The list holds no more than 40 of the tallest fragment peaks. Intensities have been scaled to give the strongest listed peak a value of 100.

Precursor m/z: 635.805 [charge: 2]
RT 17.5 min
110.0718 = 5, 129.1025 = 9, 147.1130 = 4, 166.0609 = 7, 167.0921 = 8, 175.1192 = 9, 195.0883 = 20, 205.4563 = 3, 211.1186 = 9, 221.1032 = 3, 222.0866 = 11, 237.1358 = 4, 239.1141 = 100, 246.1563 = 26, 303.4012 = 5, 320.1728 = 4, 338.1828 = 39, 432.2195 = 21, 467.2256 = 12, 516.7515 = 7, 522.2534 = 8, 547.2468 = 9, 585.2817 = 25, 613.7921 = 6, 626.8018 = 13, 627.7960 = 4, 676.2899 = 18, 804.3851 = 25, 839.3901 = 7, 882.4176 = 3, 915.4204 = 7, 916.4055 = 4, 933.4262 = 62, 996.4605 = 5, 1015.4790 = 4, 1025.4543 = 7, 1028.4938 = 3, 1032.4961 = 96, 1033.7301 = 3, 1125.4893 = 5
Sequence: THVEKEDGEAR
Confidence: high
Mods: none
Chemical formula: C51H83N17O21
Monoisotopic mass: 1269.5949 Da
Matched intensity: 83%
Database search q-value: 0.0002
Source protein: SNW domain-containing protein 1 (SNW1, Q13573)
Location: 340-350
Organism: Homo sapiens
Measured neutral mass: 1269.595 Da
Order not shown by the fragments: G8-E9
Annotated peaks:
ion	m/z
Imm-H	110.0718
y1	175.1192
a2	211.1186
b2-H2O	221.1032
int(HV)	237.1358
b2	239.1141
y2	246.1563
b3-H2O	320.1728
b3	338.1828
y4	432.2195
b4	467.2256
y9 2+	516.7515
y5	547.2468
y10 2+	585.2817
precursor-H2O 2+	626.8018
y6	676.2899
y7	804.3851
b7	839.3901
y8-H2O	915.4204
y8-NH3	916.4055
y8	933.4262
y9-NH3	1015.4790
b9	1025.4543
y9	1032.4961

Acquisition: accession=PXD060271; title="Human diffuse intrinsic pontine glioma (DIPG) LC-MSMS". The sample derives from Homo sapiens. Recorded for this sample: material: cells; extract: anti-Flag immunoprecipitation. The digestion used trypsin. The spectra come from Q Exactive HF, and fragmentation was by HCD.